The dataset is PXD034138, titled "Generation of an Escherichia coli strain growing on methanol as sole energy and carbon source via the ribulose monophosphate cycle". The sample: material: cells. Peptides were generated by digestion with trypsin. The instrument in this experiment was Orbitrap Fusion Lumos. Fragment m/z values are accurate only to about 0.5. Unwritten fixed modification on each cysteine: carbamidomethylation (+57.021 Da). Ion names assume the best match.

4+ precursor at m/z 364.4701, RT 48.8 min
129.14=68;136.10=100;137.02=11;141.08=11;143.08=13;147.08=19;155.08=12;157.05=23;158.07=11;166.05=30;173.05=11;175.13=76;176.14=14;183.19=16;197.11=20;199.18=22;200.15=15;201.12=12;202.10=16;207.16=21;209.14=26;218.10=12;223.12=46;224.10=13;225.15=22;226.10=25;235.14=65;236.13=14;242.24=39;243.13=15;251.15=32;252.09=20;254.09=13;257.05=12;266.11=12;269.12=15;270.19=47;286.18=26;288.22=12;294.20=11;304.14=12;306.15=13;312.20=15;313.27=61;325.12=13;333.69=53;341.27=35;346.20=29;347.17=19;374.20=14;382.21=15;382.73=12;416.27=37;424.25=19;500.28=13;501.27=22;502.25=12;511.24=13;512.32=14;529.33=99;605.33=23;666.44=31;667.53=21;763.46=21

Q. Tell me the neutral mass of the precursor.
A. 1453.851 Da. Working: subtract the proton mass 1.00728 from the m/z, then multiply by 4.

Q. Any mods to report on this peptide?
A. No, nothing to report.

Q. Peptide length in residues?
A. Length: 12 residues.

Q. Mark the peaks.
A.
- y1, 175.13
- y3, 416.27
- y5, 666.44
- y5^2+, 333.69
- y6, 763.46
- y6^2+, 382.21
- b2, 270.19
- b3, 341.27
- y2-NH3, 286.18
- b4-H2O, 424.25
- a1, 129.14
- a2, 242.24
- a3, 313.27
- a5, 501.27
- b5-NH3 or y4-NH3, 512.32
- y4 or b5, 529.33
- immonium Y, 136.10

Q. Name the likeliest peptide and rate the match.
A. RIATSYPHLLKR
ID confidence: 0.99